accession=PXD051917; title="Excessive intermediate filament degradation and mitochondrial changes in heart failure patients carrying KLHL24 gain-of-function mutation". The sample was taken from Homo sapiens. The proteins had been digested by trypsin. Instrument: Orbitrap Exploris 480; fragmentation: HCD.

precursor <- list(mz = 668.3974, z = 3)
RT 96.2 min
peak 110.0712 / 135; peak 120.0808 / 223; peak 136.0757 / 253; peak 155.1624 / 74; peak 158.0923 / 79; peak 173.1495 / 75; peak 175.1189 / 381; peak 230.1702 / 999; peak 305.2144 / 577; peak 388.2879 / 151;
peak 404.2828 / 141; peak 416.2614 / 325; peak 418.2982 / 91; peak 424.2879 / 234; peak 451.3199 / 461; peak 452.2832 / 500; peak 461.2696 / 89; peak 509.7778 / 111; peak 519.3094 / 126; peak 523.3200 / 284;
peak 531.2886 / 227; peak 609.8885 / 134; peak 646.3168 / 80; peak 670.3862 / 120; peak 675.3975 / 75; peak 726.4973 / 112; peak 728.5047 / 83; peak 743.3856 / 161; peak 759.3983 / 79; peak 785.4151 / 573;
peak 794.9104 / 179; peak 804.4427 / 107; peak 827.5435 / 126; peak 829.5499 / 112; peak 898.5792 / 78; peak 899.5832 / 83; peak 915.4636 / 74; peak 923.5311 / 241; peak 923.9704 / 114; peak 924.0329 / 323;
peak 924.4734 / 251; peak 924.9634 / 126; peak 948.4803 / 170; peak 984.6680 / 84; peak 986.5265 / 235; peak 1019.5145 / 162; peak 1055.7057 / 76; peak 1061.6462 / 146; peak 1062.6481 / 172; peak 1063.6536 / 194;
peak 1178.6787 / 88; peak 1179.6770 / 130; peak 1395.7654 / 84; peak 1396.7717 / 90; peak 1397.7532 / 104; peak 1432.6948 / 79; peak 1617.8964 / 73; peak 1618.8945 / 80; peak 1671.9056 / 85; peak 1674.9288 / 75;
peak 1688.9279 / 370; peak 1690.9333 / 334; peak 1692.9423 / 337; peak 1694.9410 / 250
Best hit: [+304.2071]-FAFDYATK[+304.2071]K[+304.2071], confident
Mods: a TMTpro tag on the N-terminus, a TMTpro tag on K8 and a TMTpro tag on K9
Error: -0.3 ppm
Intensity explained: 32%
Backbone bonds with an ion: 7 of 8
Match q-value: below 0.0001
Protein's organism: Homo sapiens
Observed mass: 2002.170 Da
Assignments:
imm F: 120.0808
imm Y: 136.0757
cleaved tag: 305.2144
a1+: 424.2879
y1+: 451.3199
b1+: 452.2832
b2+: 523.3200
y5++: 609.8885
b3+: 670.3862
b4+: 785.4151
b5+: 948.4803
y3+: 984.6680
b6+: 1019.5145
y4+: 1055.7057
Another precursor seems to contribute: [+304.2071]-VDVERDNLLDDLQR (3+), giving y1+ 175.1189, y3+ 416.2614, b2+ 519.3094, y4+ 531.2886, y5+ 646.3168, y6+ 759.3983, y8+ 986.5265